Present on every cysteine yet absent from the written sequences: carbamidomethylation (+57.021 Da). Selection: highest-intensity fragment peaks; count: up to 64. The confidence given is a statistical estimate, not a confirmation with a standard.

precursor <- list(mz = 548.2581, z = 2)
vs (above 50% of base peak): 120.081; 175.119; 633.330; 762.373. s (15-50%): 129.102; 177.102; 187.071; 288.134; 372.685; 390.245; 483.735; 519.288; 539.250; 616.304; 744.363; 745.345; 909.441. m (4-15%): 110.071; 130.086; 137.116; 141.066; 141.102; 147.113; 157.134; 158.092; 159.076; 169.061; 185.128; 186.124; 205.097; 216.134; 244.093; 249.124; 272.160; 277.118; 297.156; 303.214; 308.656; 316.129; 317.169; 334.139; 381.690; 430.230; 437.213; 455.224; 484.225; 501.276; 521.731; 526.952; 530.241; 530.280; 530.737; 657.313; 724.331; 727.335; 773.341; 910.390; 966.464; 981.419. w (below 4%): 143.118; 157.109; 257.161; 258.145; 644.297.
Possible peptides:
#1 EGFENESKR, almost certain
PTMs: none
Chemical formula: C45H70N14O18
Error: +2.2 ppm
Cleavages seen: 8 of 8
Organism: Homo sapiens
Neutral mass: 1094.502 Da
Annotated peaks:
120.081	immonium F
633.330	y5
762.373	y6
175.119	y1
390.245	y3
539.250	prec-H2O 2+
519.288	y4
616.304	y5-NH3
745.345	y6-NH3
177.102	int. GF-CO
744.363	y6-H2O
483.735	y8 2+
372.685	y6-H2O 2+
187.071	b2
909.441	y7
277.118	int. FE
455.224	y7 2+
169.061	b2-H2O
316.129	b3-H2O
966.464	y8
381.690	y6 2+
303.214	y2
159.076	a2
244.093	int. EN
249.124	int. FE-CO
334.139	b3
158.092	y1-NH3
205.097	int. GF
317.169	y5 2+
501.276	y4-H2O
216.134	int. SK
308.656	y5-NH3 2+
157.109	y1-H2O

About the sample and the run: Sample organism: Homo sapiens. Sample details: clinical group: histologically normal; time: adult; material: B cells; extract: SDS-PAGE gel protein fractionation; method: gel fractionation, LTQ Orbitrap Elite; fraction: 11. Peptides were generated by digestion with trypsin. Fragment ions were generated by HCD.